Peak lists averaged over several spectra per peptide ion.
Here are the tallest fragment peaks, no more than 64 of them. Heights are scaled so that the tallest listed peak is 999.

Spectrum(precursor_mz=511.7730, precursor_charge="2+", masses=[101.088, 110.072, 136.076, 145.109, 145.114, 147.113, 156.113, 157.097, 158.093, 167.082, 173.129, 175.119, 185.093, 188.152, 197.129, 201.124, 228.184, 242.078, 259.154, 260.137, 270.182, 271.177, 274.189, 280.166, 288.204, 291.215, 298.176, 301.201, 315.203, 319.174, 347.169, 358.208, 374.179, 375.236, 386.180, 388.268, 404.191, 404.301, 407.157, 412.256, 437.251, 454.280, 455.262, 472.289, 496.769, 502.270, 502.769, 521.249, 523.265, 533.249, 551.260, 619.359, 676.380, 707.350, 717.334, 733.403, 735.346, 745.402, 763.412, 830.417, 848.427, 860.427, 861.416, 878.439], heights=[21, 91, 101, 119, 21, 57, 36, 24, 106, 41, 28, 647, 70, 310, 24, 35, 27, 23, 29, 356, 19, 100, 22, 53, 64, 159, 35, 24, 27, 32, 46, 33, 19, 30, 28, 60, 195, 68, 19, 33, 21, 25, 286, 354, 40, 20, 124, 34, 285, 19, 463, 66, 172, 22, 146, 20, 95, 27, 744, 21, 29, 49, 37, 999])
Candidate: [iTRAQ4plex]-DSGFPSIR (confident, 99%)
PTMs: an iTRAQ 4-plex tag on the N-terminus | Monoisotopic mass: 1021.5314 Da | Cleavages seen: 7 of 7
Marked peaks:
763.412  y(7)+
175.119  y(1)+
551.260  b(4)+
260.137  b(1)+
472.289  y(4)+
455.262  y(4)-NH3+
523.265  a(4)+
404.191  b(3)+
676.380  y(6)+
717.334  b(6)-H2O+
502.769  precursor-H2O++
145.109  whole tag
158.093  y(1)-NH3+
271.177  y(2)-NH3+
735.346  b(6)+
185.093  PS internal
619.359  y(5)+
288.204  y(2)+
280.166  PSI-H2O internal
347.169  b(2)+
167.082  PS-H2O internal
201.124  SI internal
298.176  PSI internal
358.208  y(3)-NH3+
319.174  a(2)+
375.236  y(3)+
848.427  b(7)+
173.129  SI-CO internal
386.180  b(3)-H2O+
745.402  y(7)-H2O+
454.280  y(4)-H2O+
157.097  PS-CO internal
707.350  a(6)+
830.417  b(7)-H2O+
533.249  b(4)-H2O+

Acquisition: The origin of the sample is Plasmodium falciparum. Fragmented by HCD.